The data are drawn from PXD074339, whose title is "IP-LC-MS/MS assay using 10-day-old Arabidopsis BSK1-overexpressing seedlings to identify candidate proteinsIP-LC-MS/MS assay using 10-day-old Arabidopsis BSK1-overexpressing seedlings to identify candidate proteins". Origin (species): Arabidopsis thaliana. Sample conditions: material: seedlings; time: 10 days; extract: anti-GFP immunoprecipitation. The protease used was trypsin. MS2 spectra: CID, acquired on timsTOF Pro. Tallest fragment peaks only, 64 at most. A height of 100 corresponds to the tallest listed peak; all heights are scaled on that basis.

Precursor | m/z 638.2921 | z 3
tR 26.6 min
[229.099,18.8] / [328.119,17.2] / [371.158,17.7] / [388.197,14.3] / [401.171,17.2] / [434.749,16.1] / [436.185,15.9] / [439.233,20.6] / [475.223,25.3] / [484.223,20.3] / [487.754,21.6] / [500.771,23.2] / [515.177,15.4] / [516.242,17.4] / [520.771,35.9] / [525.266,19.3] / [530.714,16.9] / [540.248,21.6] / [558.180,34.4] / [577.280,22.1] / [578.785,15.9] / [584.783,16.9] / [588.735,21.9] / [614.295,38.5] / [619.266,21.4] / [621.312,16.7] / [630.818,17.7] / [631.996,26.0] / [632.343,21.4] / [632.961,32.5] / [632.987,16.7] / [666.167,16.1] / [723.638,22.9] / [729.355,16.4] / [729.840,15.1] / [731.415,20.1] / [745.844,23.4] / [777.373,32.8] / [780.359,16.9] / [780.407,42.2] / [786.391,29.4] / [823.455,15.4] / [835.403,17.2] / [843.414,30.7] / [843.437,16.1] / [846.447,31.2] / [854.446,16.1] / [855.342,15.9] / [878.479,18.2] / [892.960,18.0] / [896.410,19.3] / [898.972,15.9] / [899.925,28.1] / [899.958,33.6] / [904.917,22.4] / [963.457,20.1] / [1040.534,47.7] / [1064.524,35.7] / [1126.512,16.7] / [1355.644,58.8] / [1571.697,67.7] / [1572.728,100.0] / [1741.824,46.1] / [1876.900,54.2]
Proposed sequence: NGGIDTEADYPYKAADGR (90%)
Modified residues: none
Molecular formula: C81H121N23O31
Theoretical neutral mass: 1911.8599 Da
Error: -2.8 ppm
Order taken from the database: D5-T6, E7-D9, Y12-R18
Fragment annotation: 1571.697 y_14 | 1355.644 y_12 | 1040.534 y_9 | 1741.824 y_16 | 780.407 y_7 | 520.771 y_9++ | 899.925 y_17++ | 540.248 b_6-H2O | 439.233 y_8++ | 229.099 b_3 | 855.342 b_9-H2O